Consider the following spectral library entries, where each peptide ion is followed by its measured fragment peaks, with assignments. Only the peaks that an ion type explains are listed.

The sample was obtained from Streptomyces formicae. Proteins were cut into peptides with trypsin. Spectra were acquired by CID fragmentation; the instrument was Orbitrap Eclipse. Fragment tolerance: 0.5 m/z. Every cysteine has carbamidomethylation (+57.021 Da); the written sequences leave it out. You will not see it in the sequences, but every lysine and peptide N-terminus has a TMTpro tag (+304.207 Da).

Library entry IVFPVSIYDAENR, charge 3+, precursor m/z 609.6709
289.1  6 <y2>,
381.2  15 <b4^2>,
384.1  11 <y6^2>,
418.3  9 <y3>,
419.2  1 <y3 iso1>,
430.8  25 <b5^2>,
465.3  42 <b6-18^2>,
474.4  12 <b6^2>,
484.3  16 <y8^2>,
489.3  14 <y4>,
490.3  1 <y4 iso1>,
517.3  3 <b2>,
521.8  100 <b7-18^2>,
530.8  14 <b7^2>,
582.3  11 <y10^2>,
604.3  22 <y5>,
605.1  1 <y5 iso1>,
664.5  26 <b3>,
665.5  8 <b3 iso1>,
767.3  82 <y6>,
768.3  24 <y6 iso1>,
860.5  15 <b5>,
880.5  4 <y7>,
929.6  19 <b6-18>,
947.6  8 <b6>,
967.5  13 <y8>,
968.4  6 <y8 iso1>,
1060.7  6 <b7>,
1061.7  2 <b7 iso1>
ID confidence: 99%

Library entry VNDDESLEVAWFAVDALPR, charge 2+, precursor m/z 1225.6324
404.3  28 <b1>,
456.3  88 <y4>,
457.3  24 <y4 iso1>,
518.3  9 <b2>,
571.4  17 <y5>,
633.4  62 <b3>,
634.2  16 <b3 iso1>,
670.5  13 <y6>,
741.5  40 <y7>,
742.5  20 <y7 iso1>,
748.4  74 <b4>,
749.4  32 <b4 iso1>,
877.5  35 <b5>,
878.5  19 <b5 iso1>,
888.5  52 <y8>,
947.5  8 <b6-17>,
964.4  35 <b6>,
965.5  11 <b6 iso1>,
1059.5  20 <b7-18>,
1074.6  76 <y9>,
1077.6  43 <b7>,
1078.5  30 <b7 iso1>,
1145.6  82 <y10>,
1206.5  74 <b8>,
1207.6  65 <b8 iso1>,
1244.7  47 <y11>,
1288.6  14 <b9-17>,
1305.6  89 <b9>,
1306.6  88 <b9 iso1>,
1356.8  11 <y12-17>,
1373.7  42 <y12>,
1376.7  100 <b10>,
1377.7  98 <b10 iso1>,
1486.7  14 <y13>,
1562.7  29 <b11>,
1573.8  30 <y14>,
1684.9  8 <y15-18>,
1685.8  17 <y15-17>,
1702.9  45 <y15>,
1709.9  25 <b12>,
1780.9  9 <b13>,
1800.9  8 <y16-17>,
1817.9  30 <y16>,
1879.9  9 <b14>,
1994.9  32 <b15>
ID confidence: 99%

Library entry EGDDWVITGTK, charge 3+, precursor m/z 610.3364
403.3  30 <y5-18^2>,
451.4  89 <y1>,
452.2  14 <y1 iso1>,
463.3  34 <a2>,
503.8  68 <b6^2>,
552.4  27 <y2>,
553.4  9 <y2 iso1>,
560.3  100 <b7^2>,
591.4  63 <y3-18>,
601.9  26 <b8-18^2>,
630.3  23 <b9-18^2>,
692.5  52 <y4-18>,
710.4  18 <y4>,
907.4  18 <b5>,
1006.5  56 <b6>,
1007.5  26 <b6 iso1>,
1119.6  19 <b7>
ID confidence: 98%

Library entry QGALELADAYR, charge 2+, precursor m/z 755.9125
321.1  4 <y2-17>,
338.2  3 <y2>,
392.3  2 <y3-17>,
405.2  3 <a1>,
409.2  67 <y3>,
433.2  20 <b1>,
490.3  5 <b2>,
507.1  2 <y4-17>,
524.2  7 <y4>,
533.3  3 <a3>,
561.4  16 <b3>,
595.3  8 <y5>,
674.4  15 <b4>,
708.4  23 <y6>,
709.4  5 <y6 iso1>,
746.9  12 <parent-18^2>,
803.5  32 <b5>,
804.3  2 <b5 iso1>,
837.3  7 <y7>,
916.5  10 <b6>,
950.5  12 <y8>,
951.6  3 <y8 iso1>,
987.6  12 <b7>,
988.7  2 <b7 iso1>,
1021.6  6 <y9>,
1078.6  46 <y10>,
1102.6  100 <b8>,
1173.6  13 <b9>,
1174.7  2 <b9 iso1>,
1336.8  12 <b10>,
1337.7  4 <b10 iso1>
ID confidence: 99%

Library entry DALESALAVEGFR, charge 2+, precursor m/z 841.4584
379.2  26 <y3>,
420.2  38 <b1>,
491.3  23 <b2>,
508.3  17 <y4>,
604.3  18 <b3>,
607.4  5 <y5>,
678.4  13 <y6>,
733.5  36 <b4>,
802.4  9 <b5-18>,
820.5  6 <b5>,
832.5  36 <parent-18^2>,
873.5  4 <b6-18>,
891.5  16 <b6>,
949.5  39 <y9>,
1004.5  27 <b7>,
1075.6  26 <b8>,
1078.6  29 <y10>,
1191.7  32 <y11>,
1192.7  7 <y11 iso1>,
1262.7  100 <y12>,
1263.5  13 <y12 iso1>,
1303.7  41 <b10>,
1360.8  7 <b11>,
1507.8  10 <b12>
ID confidence: 99%